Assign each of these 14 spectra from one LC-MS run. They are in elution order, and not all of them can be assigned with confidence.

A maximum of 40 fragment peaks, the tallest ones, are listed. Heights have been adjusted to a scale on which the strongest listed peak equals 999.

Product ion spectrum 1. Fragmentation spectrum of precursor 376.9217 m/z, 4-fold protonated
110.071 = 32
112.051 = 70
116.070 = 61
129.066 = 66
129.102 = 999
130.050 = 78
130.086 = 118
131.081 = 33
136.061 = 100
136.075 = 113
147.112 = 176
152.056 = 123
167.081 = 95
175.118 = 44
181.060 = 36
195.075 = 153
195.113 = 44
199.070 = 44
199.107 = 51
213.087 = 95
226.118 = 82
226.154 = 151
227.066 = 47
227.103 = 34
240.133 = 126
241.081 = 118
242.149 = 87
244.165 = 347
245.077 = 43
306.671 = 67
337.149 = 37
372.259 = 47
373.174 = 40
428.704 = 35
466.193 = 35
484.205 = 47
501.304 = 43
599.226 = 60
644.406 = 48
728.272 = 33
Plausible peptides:
#1 EEEDKEDEEKPK (confidence 90%)
Mods: none
Theoretical neutral mass: 1503.6577 Da
Mass error: +0.0 ppm
Protein's organism: Mus musculus
Neutral mass: 1503.658 Da
Assignments: 147.112 (y1); 244.165 (y2); 372.259 (y3); 501.304 (y4); 129.102 (y1-H2O); 130.086 (y1-NH3); 226.154 (y2-H2O); 242.149 (y4-H2O++); 306.671 (y5-H2O++); 428.704 (y7-H2O++); 241.081 (b2-H2O); 373.174 (int. EDK)

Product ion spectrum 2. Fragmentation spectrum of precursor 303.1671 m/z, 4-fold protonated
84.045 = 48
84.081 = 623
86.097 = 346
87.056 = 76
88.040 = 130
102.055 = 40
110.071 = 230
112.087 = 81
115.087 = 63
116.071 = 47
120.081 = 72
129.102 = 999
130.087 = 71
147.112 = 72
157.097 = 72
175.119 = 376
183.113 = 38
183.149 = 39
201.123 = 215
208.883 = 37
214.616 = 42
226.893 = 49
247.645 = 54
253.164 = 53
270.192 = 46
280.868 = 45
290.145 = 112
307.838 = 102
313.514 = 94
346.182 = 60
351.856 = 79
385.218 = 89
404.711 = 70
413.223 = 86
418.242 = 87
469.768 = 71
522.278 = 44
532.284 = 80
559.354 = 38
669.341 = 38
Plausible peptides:
#1 GVDIRHNKDR (confidence 99%)
Mods: none
Theoretical neutral mass: 1208.6374 Da
Mass error: +1.5 ppm
Protein's organism: Mus musculus
Neutral mass: 1208.639 Da
Assignments: 175.119 (y1); 290.145 (y2); 418.242 (y3); 532.284 (y4); 669.341 (y5); 413.223 (y6++); 469.768 (y7++); 313.514 (y7+++); 351.856 (y8+++); 157.097 (b2); 404.711 (y6-NH3++); 129.102 (a2); 270.192 (int. IR); 385.218 (int. DIR); 522.278 (int. DIRH); 84.081 (immonium K-NH3); 86.097 (immonium L/I); 87.056 (immonium N); 88.040 (immonium D); 110.071 (immonium H); 112.087 (immonium R-NH3)

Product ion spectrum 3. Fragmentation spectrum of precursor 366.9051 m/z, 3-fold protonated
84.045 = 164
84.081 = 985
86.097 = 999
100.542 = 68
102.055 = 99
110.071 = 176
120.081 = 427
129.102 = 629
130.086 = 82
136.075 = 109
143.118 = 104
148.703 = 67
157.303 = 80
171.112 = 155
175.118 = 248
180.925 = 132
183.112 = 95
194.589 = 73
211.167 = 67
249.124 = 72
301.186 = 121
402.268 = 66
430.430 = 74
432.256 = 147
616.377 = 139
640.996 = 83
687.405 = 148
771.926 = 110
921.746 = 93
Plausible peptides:
#1 KAVLAALKER (confidence 90%)
Mods: none
Theoretical neutral mass: 1097.6921 Da
Mass error: +1.3 ppm
Protein's organism: Mus musculus
Neutral mass: 1097.693 Da
Assignments: 175.118 (y1); 432.256 (y3); 616.377 (y5); 687.405 (y6); 183.112 (b2-NH3); 84.045 (immonium E-H2O); 84.081 (immonium K-NH3); 86.097 (immonium L/I); 102.055 (immonium E)

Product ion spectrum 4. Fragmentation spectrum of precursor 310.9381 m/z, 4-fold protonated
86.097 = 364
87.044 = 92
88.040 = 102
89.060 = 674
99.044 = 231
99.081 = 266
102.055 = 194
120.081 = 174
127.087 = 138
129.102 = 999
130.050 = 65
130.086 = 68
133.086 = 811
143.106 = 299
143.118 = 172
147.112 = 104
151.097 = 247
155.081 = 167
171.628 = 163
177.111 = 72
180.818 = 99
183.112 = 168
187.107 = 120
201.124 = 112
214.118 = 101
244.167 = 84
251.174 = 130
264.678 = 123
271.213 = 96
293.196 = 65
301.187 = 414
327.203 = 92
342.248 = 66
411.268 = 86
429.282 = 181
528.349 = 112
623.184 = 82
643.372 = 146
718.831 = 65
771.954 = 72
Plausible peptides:
#1 AKGLEVDVKGPK (confidence 99%)
Mods: none
Theoretical neutral mass: 1239.7187 Da
Mass error: +3.7 ppm
Protein's organism: Mus musculus
Neutral mass: 1239.723 Da
Assignments: 147.112 (y1); 244.167 (y2); 301.187 (y3); 151.097 (y3++); 429.282 (y4); 528.349 (y5); 264.678 (y5++); 643.372 (y6); 129.102 (y1-H2O); 130.086 (y1-NH3); 411.268 (y4-H2O); 183.112 (b2-NH3); 120.081 (b3-H2O++); 177.111 (b4-NH3++); 86.097 (immonium L/I); 88.040 (immonium D); 102.055 (immonium E)

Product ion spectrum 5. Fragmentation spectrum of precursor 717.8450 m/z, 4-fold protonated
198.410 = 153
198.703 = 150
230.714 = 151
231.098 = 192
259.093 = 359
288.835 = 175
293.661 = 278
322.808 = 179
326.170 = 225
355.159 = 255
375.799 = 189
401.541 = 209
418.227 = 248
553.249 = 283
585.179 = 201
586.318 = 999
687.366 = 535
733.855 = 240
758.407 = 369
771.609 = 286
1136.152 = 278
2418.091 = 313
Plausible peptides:
#1 EELQANGSAPAADKEEPASGSAATPAAAEK (confidence 60%)
Neutral mass: 2867.351 Da
Assignments: 418.227 (y4); 586.318 (y6); 293.661 (y6++); 687.366 (y7); 758.407 (y8); 259.093 (b2); 231.098 (a2); 355.159 (int. PAAD)

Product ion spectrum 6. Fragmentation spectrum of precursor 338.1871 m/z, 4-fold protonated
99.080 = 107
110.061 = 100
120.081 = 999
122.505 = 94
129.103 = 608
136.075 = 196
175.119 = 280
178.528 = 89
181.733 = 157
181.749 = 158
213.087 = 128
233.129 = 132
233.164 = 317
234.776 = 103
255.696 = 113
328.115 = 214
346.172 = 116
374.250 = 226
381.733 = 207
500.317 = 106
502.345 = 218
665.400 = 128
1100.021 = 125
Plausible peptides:
#1 LFPDDPYKKAR (confidence 99%)
Mods: none
Theoretical neutral mass: 1348.7139 Da
Mass error: +4.0 ppm
Protein's organism: Mus musculus
Neutral mass: 1348.719 Da
Assignments: 175.119 (y1); 374.250 (y3); 502.345 (y4); 381.733 (y6++); 233.164 (a2); 213.087 (int. PD); 328.115 (int. PDD); 120.081 (immonium F); 136.075 (immonium Y)

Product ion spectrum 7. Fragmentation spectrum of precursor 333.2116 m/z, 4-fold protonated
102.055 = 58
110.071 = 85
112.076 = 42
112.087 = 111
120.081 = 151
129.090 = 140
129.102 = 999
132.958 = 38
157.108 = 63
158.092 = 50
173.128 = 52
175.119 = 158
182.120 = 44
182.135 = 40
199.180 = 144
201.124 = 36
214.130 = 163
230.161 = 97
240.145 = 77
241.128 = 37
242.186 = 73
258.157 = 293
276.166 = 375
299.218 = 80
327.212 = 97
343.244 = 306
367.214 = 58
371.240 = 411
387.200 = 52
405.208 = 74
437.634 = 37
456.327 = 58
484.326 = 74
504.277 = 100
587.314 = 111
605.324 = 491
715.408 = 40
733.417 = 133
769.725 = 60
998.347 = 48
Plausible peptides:
#1 RTLLIKTVETR (confidence 99%)
Mods: none
Theoretical neutral mass: 1328.8140 Da
Mass error: +2.5 ppm
Protein's organism: Mus musculus
Neutral mass: 1328.817 Da
Assignments: 175.119 (y1); 276.166 (y2); 405.208 (y3); 504.277 (y4); 605.324 (y5); 733.417 (y6); 367.214 (y6++); 258.157 (b2); 371.240 (b3); 484.326 (b4); 157.108 (y1-H2O); 158.092 (y1-NH3); 387.200 (y3-H2O); 587.314 (y5-H2O); 715.408 (y6-H2O); 240.145 (b2-H2O); 241.128 (b2-NH3); 230.161 (a2); 343.244 (a3); 456.327 (a4); 173.128 (int. TV-CO); 201.124 (int. TV); 242.186 (int. IK); 102.055 (immonium E); 112.087 (immonium R-NH3)

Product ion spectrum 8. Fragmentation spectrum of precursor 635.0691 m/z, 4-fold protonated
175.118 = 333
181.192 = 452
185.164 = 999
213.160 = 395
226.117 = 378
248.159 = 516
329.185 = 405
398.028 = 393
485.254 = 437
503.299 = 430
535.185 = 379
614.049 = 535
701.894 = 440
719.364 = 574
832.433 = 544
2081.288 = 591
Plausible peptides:
#1 VISSFKNKEDQYEHLDAADVTK (confidence 60%)
Neutral mass: 2536.247 Da
Assignments: 248.159 (y2); 719.364 (y7); 832.433 (y8); 485.254 (y9++); 213.160 (b2); 185.164 (a2)

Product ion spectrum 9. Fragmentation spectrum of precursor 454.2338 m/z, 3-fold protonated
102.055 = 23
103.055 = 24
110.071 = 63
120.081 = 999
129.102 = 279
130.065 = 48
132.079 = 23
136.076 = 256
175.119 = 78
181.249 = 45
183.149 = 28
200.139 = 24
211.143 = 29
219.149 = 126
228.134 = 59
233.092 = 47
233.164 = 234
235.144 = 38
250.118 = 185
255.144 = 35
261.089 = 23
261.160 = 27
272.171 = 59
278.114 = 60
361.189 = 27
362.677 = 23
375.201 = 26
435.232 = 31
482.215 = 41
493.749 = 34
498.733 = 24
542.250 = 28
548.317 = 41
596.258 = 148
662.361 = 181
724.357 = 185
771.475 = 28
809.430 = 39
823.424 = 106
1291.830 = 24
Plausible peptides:
#1 FINYVKNC[+57.0215]FR (confidence 99%)
Mods: carbamidomethylation on C8
Theoretical neutral mass: 1359.6758 Da
Mass error: +2.8 ppm
Protein's organism: Mus musculus
Neutral mass: 1359.680 Da
Assignments: 175.119 (y1); 482.215 (y3); 596.258 (y4); 724.357 (y5); 362.677 (y5++); 823.424 (y6); 493.749 (y7++); 261.160 (b2); 375.201 (b3); 542.250 (y8-NH3++); 233.164 (a2); 200.139 (int. IN-CO); 228.134 (int. IN); 250.118 (int. NY-CO); 278.114 (int. NY); 120.081 (immonium F); 136.076 (immonium Y)

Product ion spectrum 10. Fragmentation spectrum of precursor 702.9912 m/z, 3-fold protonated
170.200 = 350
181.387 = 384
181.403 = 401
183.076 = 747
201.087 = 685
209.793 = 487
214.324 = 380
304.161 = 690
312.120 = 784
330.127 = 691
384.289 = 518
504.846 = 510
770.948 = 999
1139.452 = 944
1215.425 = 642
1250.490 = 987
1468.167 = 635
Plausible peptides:
#1 EAEAPTLKQFEDEEGEER (confidence 60%)
Neutral mass: 2105.952 Da
Assignments: 304.161 (y2); 1139.452 (y9); 201.087 (b2); 330.127 (b3); 1250.490 (y10-NH3); 183.076 (b2-H2O); 312.120 (b3-H2O)

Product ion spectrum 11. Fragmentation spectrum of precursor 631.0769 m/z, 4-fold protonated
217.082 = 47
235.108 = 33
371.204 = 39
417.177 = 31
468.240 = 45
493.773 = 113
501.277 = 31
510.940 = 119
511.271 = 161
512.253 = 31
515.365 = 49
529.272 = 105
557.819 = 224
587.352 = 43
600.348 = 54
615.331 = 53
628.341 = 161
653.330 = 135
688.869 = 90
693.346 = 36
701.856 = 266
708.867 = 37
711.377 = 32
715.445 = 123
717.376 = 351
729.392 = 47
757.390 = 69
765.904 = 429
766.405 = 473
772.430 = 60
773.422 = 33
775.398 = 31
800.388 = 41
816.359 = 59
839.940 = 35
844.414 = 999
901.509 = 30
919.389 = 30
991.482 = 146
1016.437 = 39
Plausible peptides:
#1 AFPFHLMFDSNMVVLQLGEGLR (confidence 50%)
Neutral mass: 2520.278 Da
Assignments: 772.430 (y7); 765.904 (y14++); 844.414 (b7); 991.482 (b8); 757.390 (y14-NH3++); 766.405 (y14++ isotope)

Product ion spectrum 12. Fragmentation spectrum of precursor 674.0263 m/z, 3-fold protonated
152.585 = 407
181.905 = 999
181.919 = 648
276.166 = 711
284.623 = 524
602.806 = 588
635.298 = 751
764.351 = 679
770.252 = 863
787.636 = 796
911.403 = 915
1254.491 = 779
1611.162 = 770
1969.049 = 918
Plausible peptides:
#1 ALGVKLPETSLFETEETR (confidence 60%)
Neutral mass: 2019.057 Da
Assignments: 276.166 (y2); 635.298 (y5); 764.351 (y6); 911.403 (y7)

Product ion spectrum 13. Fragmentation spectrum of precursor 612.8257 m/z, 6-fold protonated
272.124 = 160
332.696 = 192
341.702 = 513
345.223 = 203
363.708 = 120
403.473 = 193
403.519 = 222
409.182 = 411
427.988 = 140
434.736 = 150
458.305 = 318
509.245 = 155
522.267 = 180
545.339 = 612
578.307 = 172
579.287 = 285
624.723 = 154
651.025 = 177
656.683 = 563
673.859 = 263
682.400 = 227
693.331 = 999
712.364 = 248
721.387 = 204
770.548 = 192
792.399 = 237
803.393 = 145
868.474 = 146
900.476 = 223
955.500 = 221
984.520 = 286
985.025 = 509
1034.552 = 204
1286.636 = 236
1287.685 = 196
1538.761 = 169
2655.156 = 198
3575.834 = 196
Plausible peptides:
#1 HVGDLGNVTAGKDGVANVSIEDRVISLSGEHSIIGR (confidence 90%)
Mods: none
Theoretical neutral mass: 3670.9027 Da
Mass error: +2.1 ppm
Protein's organism: Mus musculus
Neutral mass: 3670.911 Da
Assignments: 345.223 (y3); 458.305 (y4); 545.339 (y5); 682.400 (y6); 341.702 (y6++); 868.474 (y8); 434.736 (y8++); 955.500 (y9); 578.307 (y11++); 984.520 (y18++); 656.683 (y18+++); 409.182 (b4); 522.267 (b5); 579.287 (b6); 693.331 (b7); 792.399 (b8); 803.393 (b17++); 332.696 (y6-H2O++); 272.124 (int. VGD); 985.025 (y18++ isotope)

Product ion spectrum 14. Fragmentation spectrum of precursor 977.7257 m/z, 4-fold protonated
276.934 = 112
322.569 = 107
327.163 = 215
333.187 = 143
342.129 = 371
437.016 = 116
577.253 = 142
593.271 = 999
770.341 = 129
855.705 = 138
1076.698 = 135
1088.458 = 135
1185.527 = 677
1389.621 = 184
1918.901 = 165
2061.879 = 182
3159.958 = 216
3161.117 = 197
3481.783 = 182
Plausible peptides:
#1 MIKLGLGIDEDEVTAEEPSAAVPDEIPPLEGDEDASR (confidence 60%)
Neutral mass: 3906.874 Da
Assignments: 333.187 (y3); 577.253 (y5); 1185.527 (y11); 593.271 (y11++); 342.129 (int. PDE)

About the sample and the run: The sample was prepared from Mus musculus. Protease for the digest: trypsin. The data come from Q Exactive.